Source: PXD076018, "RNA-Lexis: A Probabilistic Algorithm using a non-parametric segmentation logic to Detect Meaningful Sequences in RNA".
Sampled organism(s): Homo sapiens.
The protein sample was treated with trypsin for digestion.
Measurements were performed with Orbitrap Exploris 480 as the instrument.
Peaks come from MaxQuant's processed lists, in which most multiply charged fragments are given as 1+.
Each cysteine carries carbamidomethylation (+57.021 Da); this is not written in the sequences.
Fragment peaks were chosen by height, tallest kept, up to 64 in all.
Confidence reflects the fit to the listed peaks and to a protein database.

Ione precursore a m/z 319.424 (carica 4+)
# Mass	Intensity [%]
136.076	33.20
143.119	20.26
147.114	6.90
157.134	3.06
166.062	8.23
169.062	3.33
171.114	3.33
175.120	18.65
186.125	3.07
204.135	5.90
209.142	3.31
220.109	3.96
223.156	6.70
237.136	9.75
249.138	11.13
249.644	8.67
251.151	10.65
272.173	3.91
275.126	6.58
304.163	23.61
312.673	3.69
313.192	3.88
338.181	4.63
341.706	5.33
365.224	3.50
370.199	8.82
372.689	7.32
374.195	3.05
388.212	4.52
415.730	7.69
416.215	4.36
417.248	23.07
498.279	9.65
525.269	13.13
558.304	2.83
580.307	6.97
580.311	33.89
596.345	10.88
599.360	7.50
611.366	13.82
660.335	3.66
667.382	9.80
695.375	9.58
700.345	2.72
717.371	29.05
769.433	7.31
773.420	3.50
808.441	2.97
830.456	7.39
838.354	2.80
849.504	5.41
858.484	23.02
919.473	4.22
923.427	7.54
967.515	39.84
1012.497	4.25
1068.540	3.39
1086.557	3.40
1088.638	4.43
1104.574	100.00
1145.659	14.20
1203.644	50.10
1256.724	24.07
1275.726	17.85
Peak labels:
175.120: y1 +R
304.163: y2 +E
417.248: y3 +I
580.311: y4 +Y
717.371: y5 +H
830.456: y6 +L
415.730: y6++
967.515: y7 +H
1104.574: y8 +H
1203.644: y9 +V
171.114: b2 +AV
695.375: b6
700.345: y5-NH3
1086.557: y8-H2O
143.119: a2
667.382: a6
209.142: internal VH-CO
223.156: internal HL-CO
237.136: internal VH
251.151: internal HL
275.126: internal HH
374.195: internal VHH
388.212: internal HHL
525.269: internal HHLH
136.076: Imm-Y
Call: AVHHLHYIER - 0.99
Modified residues: none | Explained intensity: 63% | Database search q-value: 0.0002 | Organism: Homo sapiens | Observed mass: 1273.667 Da